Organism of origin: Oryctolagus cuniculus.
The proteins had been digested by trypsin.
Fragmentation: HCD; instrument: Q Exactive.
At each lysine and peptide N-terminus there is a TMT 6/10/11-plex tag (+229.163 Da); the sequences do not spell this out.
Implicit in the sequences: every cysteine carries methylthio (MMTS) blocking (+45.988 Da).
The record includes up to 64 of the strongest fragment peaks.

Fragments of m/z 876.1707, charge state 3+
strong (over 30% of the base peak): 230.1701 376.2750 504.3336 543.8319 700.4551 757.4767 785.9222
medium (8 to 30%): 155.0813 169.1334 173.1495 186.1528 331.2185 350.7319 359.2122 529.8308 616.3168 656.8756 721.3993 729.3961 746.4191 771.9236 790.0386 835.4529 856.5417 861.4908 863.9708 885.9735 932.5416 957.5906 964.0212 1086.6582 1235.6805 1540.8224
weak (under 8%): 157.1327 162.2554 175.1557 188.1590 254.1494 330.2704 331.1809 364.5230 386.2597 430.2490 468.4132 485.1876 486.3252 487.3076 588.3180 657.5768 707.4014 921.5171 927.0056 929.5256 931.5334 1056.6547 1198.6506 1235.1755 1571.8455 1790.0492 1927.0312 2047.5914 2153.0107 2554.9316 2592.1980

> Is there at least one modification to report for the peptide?
No.

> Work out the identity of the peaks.
155.0813	GP internal
230.1701	tag ion
254.1494	VGP internal
331.2185	a1
350.7319	y4^2+
359.2122	b1
376.2750	y1
430.2490	b2
485.1876	PEEE internal
486.3252	y2-18
487.3076	y2-17
504.3336	y2
543.8319	b6^2+
588.3180	a4
616.3168	b4
656.8756	b8^2+
700.4551	y4
721.3993	b9^2+
729.3961	b5
757.4767	y5
785.9222	b10^2+
835.4529	b11^2+
856.5417	y6
885.9735	b12^2+
927.0056	b13-17^2+
957.5906	y7
964.0212	b14^2+
1056.6547	y8
1086.6582	b6
1540.8224	y12
1927.0312	b14

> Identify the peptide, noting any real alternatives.
1. EAGELKPEEEVTVGPVQK 99%

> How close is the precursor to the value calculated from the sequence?
Calculated m/z 876.1684 implies an error of +2.6 ppm.

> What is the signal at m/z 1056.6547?
That's y8 at m/z 1056.6547, in other words the last 8 residues (VTVGPVQK), charge 1+.

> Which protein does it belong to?
Coatomer subunit beta (COPB1, G1SDA4), residues 496 to 513.